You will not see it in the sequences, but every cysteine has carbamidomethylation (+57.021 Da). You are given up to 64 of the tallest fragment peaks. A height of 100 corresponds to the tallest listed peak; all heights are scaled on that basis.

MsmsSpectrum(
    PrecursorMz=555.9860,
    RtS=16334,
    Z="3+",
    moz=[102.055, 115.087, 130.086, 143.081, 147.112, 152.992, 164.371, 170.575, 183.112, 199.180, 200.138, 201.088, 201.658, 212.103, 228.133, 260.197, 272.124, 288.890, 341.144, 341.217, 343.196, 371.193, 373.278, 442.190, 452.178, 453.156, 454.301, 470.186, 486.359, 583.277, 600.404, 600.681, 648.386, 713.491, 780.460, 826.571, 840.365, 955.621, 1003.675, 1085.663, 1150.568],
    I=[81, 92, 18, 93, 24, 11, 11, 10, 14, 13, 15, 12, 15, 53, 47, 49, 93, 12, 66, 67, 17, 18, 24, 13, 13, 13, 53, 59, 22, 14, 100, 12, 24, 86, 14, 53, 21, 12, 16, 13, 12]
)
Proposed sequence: AAEVPNEELINLLLK - 99%
Calculated mass: 1664.9349 Da; Intensity explained: 85%; Backbone bonds with an ion: 11 of 14; Taxon: Homo sapiens; Neutral mass: 1664.936 Da; Order taken from the database: P5-E7
Annotation: y1 (147.112); y2 (260.197); y3 (373.278); y4 (486.359); y5 (600.404); y6 (713.491); y7 (826.571); y8 (955.621); y11²⁺ (648.386); b2 (143.081); b3 (272.124); b4 (371.193); b8 (840.365); y1-NH3 (130.086); a2 (115.087); a4 (343.196); internal IN-CO (200.138); internal AE (201.088); internal PN (212.103); internal IN (228.133); internal PNE (341.144); internal LIN (341.217); internal LINL (454.301); internal PNEE (470.186); imm E (102.055)

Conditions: This sample is of Homo sapiens origin. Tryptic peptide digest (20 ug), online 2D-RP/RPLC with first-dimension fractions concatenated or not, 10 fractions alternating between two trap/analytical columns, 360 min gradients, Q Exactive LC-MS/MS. Sample conditions: fraction: 02. The proteins underwent trypsin digestion. Tandem mass spectra were obtained by HCD.